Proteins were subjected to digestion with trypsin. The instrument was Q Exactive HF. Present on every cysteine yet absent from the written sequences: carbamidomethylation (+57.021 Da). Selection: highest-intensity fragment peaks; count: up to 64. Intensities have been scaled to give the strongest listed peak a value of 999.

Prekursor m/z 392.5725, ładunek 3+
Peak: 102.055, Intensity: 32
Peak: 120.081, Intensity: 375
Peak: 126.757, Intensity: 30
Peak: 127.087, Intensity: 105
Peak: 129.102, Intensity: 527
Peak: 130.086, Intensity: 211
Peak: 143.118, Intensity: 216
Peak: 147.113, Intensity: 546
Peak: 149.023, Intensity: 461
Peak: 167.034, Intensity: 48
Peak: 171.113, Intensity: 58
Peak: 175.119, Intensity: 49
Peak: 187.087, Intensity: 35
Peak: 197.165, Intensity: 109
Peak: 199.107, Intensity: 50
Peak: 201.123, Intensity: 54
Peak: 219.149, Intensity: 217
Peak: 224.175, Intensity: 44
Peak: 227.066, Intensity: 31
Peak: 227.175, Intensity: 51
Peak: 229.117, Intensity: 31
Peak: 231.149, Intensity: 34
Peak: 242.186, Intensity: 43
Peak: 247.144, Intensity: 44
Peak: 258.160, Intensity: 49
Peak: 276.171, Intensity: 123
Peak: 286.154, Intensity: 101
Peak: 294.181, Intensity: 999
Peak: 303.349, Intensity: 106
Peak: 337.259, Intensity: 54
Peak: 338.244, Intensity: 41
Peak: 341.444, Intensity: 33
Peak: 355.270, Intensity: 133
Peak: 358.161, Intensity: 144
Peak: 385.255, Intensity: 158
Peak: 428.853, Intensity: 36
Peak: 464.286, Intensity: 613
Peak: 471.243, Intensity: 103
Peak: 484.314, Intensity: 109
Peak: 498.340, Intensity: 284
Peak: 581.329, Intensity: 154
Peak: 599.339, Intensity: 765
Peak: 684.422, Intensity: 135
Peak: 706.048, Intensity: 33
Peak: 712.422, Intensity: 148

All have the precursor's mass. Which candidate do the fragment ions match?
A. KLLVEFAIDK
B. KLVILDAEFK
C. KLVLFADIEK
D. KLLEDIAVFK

D
Matched b and y ion counts: 3 for A, 3 for B, 2 for C and 8 for D.

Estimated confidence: 0.99
Peaks accounted for: y1 (147.113); y2 (294.181); y4 (464.286); b2 (242.186); b3 (355.270); b4 (484.314); b5 (599.339); b6 (712.422); y1-H2O (129.102); y1-NH3 (130.086); y2-H2O (276.171); b2-H2O (224.175); b3-H2O (337.259); b3-NH3 (338.244); b5-H2O (581.329); internal AV-CO (143.118); internal AV (171.113); internal DI-CO (201.123); internal VF-CO (219.149); internal LL (227.175); internal DI (229.117); internal VF (247.144); internal LED (358.161); internal LLED (471.243); immonium E (102.055); immonium F (120.081)